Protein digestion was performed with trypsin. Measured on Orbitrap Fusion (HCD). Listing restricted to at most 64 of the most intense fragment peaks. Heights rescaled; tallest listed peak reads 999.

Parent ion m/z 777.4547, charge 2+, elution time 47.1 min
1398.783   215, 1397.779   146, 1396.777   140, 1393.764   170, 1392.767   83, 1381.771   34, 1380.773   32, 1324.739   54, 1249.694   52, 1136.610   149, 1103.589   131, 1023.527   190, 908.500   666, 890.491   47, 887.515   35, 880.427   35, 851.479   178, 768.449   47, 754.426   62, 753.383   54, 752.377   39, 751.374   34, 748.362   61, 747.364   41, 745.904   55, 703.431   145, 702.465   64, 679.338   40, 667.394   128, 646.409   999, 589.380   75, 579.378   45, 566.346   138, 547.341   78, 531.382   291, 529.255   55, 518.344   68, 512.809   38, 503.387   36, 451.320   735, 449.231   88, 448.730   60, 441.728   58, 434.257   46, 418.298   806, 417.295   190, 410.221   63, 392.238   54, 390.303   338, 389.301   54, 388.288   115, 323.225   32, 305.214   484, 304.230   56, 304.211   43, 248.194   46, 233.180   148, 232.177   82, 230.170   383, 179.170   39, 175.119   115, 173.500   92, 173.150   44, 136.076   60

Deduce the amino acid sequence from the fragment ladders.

The precursor at m/z 777.4547 with charge 2+ has a neutral mass of 1552.895 Da.

y fragments, read from the C-terminus, starting with one water and one proton (19.018):
y1 451.320: +432.302 = K(+304.21)
y2 566.346: +115.026 = D
y3 667.394: +101.048 = T
y4 754.426: +87.032 = S
y5 851.479: +97.053 = P
y6 908.500: +57.021 = G
y7 1023.527: +115.027 = D
y8 1136.610: +113.083 = L/I
What is left from the last y ion to MH+: 417.29 = L/I with the terminal +304.21

In the b series, reading runs from the N-terminus and begins at a proton (1.007):
b1 418.298: +417.291 = L/I with the terminal +304.21
b2 531.382: +113.084 = L/I
b3 646.409: +115.027 = D
b4 703.431: +57.022 = G
b6 887.515: +184.084 = a gap (could be P + S, in either order)
b8 1103.589: +216.074 = a gap (could be D + T, or E + S, in either order)
From the last b ion to the whole peptide (MH+, less water): 432.30 = K(+304.21)

The peptide assignment is (+304.21)-LLDGPSTDK(+304.21), for which the calculated mass is 1552.896 Da. These steps cannot tell L from I.

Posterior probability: 99%
Interpreted peaks:
- y1, 451.320
- y2, 566.346
- y3, 667.394
- y4, 754.426
- y5, 851.479
- y6, 908.500
- y7, 1023.527
- y8, 1136.610
- b1, 418.298
- b2, 531.382
- b3, 646.409
- b4, 703.431
- b6, 887.515
- b8, 1103.589
- y6-H2O, 890.491
- a1, 390.303
- a2, 503.387
- precursor-H2O^2, 768.449
- intact tag, 305.214